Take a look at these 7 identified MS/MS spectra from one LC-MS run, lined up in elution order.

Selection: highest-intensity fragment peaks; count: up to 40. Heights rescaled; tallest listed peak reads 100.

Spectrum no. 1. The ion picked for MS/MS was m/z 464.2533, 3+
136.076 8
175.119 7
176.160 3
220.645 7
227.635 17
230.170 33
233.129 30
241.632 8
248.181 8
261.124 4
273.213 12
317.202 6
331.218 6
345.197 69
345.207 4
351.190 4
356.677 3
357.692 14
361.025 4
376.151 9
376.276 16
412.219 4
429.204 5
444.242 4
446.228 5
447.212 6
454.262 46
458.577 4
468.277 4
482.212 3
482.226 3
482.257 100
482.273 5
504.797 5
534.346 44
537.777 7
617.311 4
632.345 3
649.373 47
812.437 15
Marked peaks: y1+ 376.276, y3+ 534.346, y4+ 649.373, y5+ 812.437, b1+ 345.197, b2+ 482.257, b2++ 241.632, b5++ 429.204, y4-NH3+ 632.345, a1+ 317.202, a2+ 454.262, p-NH3+++ 458.577, int(PY-CO) 233.129, int(PY) 261.124, int(PYD) 376.151, immonium Y 136.076, cleaved tag 230.170
Shortlist:
- [+229.1629]-DHPYDASK[+229.1629] (0.90)
Calculated mass: 1389.7294 Da; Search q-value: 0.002

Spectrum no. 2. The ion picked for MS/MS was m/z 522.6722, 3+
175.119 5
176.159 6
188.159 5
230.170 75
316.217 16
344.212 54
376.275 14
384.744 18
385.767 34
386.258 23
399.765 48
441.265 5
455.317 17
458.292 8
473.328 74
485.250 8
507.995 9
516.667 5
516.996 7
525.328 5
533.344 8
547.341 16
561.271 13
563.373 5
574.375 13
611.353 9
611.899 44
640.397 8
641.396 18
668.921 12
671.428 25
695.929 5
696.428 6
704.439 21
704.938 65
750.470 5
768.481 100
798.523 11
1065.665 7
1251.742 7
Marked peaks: y1+ 376.275, y2+ 473.328, y3+ 574.375, y4+ 671.428, y5+ 768.481, y5++ 384.744, y6++ 563.373, y7++ 611.899, b1+ 344.212, b2+ 441.265, b3+ 798.523, b3++ 399.765, b6++ 547.341, y2-H2O+ 455.317, y5-H2O+ 750.470, a1+ 316.217, p-H2O+++ 516.667, p-NH3+++ 516.996, cleaved tag 230.170
Shortlist:
- [+229.1629]-NPK[+229.1629]PPTPK[+229.1629] (0.99)
Calculated mass: 1564.9909 Da; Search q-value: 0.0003

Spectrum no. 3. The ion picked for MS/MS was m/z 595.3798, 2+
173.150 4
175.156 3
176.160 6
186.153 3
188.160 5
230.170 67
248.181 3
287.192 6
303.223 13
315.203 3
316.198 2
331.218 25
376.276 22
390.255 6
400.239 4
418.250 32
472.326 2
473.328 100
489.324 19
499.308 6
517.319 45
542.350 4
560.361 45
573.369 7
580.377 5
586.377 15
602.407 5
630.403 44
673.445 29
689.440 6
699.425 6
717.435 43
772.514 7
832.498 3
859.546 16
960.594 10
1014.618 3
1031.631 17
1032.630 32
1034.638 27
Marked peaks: y1+ 376.276, y2+ 473.328, y3+ 560.361, y4+ 673.445, y5+ 772.514, y6+ 859.546, b1+ 331.218, b2+ 418.250, b3+ 517.319, b4+ 630.403, b5+ 717.435, y3-H2O+ 542.350, b2-H2O+ 400.239, b3-H2O+ 499.308, b5-H2O+ 699.425, a1+ 303.223, a2+ 390.255, a3+ 489.324, a4+ 602.407, a5+ 689.440, p-H2O++ 586.377, cleaved tag 230.170
Shortlist:
- [+229.1629]-TSVLSPK[+229.1629] (0.99)
Calculated mass: 1188.7484 Da; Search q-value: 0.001

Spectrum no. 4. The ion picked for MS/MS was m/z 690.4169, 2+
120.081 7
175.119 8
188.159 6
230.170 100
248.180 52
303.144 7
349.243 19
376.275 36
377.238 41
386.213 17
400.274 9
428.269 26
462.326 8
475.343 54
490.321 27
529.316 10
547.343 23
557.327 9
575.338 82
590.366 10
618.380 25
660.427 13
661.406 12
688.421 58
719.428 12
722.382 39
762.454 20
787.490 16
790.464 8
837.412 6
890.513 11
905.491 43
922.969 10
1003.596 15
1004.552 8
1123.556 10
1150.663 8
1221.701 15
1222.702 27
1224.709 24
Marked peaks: y1+ 376.275, y2+ 475.343, y3+ 590.366, y4+ 661.406, y5+ 762.454, y6+ 890.513, y7+ 1003.596, b1+ 377.238, b2+ 490.321, b3+ 618.380, b4+ 719.428, b5+ 790.464, b6+ 905.491, b7+ 1004.552, a1+ 349.243, a2+ 462.326, immonium F 120.081, cleaved tag 230.170
Shortlist:
- [+229.1629]-FLQTADVK[+229.1629] (0.99)
Calculated mass: 1378.8226 Da; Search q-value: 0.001

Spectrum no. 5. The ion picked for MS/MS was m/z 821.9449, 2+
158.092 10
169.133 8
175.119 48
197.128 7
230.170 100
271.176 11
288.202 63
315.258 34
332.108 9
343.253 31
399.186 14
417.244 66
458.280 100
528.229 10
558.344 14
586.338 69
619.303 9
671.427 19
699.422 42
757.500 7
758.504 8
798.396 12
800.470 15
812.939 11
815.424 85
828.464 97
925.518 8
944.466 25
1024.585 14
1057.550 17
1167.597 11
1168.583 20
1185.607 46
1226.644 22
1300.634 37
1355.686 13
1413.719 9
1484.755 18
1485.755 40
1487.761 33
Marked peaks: y1+ 175.119, y2+ 288.202, y3+ 417.244, y5+ 619.303, y7+ 815.424, y8+ 944.466, y9+ 1057.550, y10+ 1185.607, y11+ 1300.634, b1+ 343.253, b2+ 458.280, b3+ 586.338, b4+ 699.422, b5+ 828.464, b6+ 925.518, b7+ 1024.585, b9+ 1226.644, b10+ 1355.686, y1-NH3+ 158.092, y2-NH3+ 271.176, y7-NH3+ 798.396, y10-H2O+ 1167.597, y10-NH3+ 1168.583, a1+ 315.258, a3+ 558.344, a4+ 671.427, a5+ 800.470, p-H2O++ 812.939, int(PV-CO) 169.133, int(PV) 197.128, int(SDE) 332.108, int(PVSD) 399.186, int(PVSDE) 528.229, cleaved tag 230.170
Shortlist:
- [+229.1629]-IDQIEPVSDELR (0.99)
Calculated mass: 1641.8777 Da; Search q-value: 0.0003

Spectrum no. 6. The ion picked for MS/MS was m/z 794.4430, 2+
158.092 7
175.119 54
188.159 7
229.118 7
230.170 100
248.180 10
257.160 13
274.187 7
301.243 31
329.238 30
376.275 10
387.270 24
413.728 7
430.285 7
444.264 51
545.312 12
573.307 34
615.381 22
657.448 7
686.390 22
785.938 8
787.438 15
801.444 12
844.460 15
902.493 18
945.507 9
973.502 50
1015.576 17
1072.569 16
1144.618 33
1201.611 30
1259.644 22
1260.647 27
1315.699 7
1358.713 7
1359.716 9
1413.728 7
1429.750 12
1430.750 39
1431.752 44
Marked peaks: y1+ 175.119, y2+ 274.187, y3+ 387.270, y5+ 615.381, y7+ 801.444, y8+ 902.493, y9+ 1015.576, y10+ 1144.618, y11+ 1259.644, b1+ 329.238, b2+ 444.264, b3+ 573.307, b4+ 686.390, b5+ 787.438, b6+ 844.460, b7+ 973.502, b8+ 1072.569, b9+ 1201.611, y1-NH3+ 158.092, y2-NH3+ 257.160, a1+ 301.243, a3+ 545.312, a7+ 945.507, int(EV) 229.118, cleaved tag 230.170, y11+ 13C 1260.647
Shortlist:
- [+229.1629]-VDELTGEVEIVR (0.99)
Calculated mass: 1586.8718 Da; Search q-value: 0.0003

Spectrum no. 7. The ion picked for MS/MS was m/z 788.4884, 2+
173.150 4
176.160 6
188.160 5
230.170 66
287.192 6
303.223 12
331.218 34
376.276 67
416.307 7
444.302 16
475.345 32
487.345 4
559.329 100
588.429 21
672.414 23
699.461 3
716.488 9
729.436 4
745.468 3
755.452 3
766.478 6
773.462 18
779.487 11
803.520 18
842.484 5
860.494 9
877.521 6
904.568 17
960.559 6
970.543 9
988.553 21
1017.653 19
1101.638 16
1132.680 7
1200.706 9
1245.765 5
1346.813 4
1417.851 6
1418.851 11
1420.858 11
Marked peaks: y1+ 376.276, y2+ 475.345, y3+ 588.429, y4+ 716.488, y5+ 803.520, y6+ 904.568, y7+ 1017.653, y8+ 1132.680, y9+ 1245.765, b1+ 331.218, b2+ 444.302, b3+ 559.329, b4+ 672.414, b5+ 773.462, b6+ 860.494, b7+ 988.553, b8+ 1101.638, b9+ 1200.706, y4-NH3+ 699.461, b5-H2O+ 755.452, b6-H2O+ 842.484, b7-H2O+ 970.543, a1+ 303.223, a2+ 416.307, a5+ 745.468, a7+ 960.559, p-H2O++ 779.487, cleaved tag 230.170
Shortlist:
- [+229.1629]-TLDLTSQLVK[+229.1629] (0.99)
Calculated mass: 1574.9649 Da; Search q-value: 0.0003

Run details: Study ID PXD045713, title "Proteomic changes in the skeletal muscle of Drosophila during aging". Source species: Drosophila melanogaster. Sample conditions: run type: fraction series; strain: w1118; material: thorax (skeletal muscle), male; mixed conditions: age 1 week and 8 weeks; fraction: 3. Proteolysis was carried out with trypsin. The peptide ions were fragmented by HCD; the mass spectrometer was Orbitrap Fusion.